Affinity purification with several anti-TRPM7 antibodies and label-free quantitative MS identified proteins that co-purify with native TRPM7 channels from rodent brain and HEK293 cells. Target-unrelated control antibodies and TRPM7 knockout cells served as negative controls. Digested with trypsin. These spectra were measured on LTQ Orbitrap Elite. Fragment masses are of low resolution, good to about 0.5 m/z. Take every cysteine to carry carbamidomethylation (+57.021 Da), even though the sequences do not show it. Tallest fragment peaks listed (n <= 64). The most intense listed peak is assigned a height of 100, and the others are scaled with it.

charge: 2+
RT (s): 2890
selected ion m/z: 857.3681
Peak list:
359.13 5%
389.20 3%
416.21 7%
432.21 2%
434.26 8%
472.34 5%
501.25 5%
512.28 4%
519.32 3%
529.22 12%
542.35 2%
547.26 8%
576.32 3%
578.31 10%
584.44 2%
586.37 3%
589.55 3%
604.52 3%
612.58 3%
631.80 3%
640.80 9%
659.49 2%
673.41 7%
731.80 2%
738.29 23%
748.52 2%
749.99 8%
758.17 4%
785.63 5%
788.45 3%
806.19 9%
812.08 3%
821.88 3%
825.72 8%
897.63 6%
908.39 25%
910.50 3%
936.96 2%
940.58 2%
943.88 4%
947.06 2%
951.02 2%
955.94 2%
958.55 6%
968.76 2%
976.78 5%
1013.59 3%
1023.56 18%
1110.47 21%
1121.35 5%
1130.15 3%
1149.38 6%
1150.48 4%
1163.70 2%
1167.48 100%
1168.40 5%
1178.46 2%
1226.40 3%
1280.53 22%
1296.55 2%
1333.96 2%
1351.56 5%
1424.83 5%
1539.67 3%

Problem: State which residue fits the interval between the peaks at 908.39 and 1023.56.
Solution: Subtraction gives 115.17, which matches the residue mass of aspartate (D) (115.03).

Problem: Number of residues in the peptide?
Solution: The peptide has 16 residues.

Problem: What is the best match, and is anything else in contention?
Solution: GSAFAIGSDGLCCQS[Formyl]R, probability 90%

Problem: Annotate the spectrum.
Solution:
578.31 y4
738.29 y5
908.39 y7
1023.56 y8
512.28 y8(2+)
1110.47 y9
1167.48 y10
584.44 y10(2+)
1280.53 y11
640.80 y11(2+)
1351.56 y12
749.99 y13(2+)
434.26 b5
547.26 b6
1296.55 b13
1539.67 b15
1149.38 y10-18
416.21 b5-18
529.22 b6-18
586.37 b7-18
673.41 b8-18
788.45 b9-18
958.55 b11-18
519.32 a6
576.32 a7
1168.40 y10 M+1

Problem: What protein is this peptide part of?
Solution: ATP-dependent RNA helicase DDX1 (DDX1, Q92499, Homo sapiens), residues 99 to 114; it is shared, with other genes numbering 2.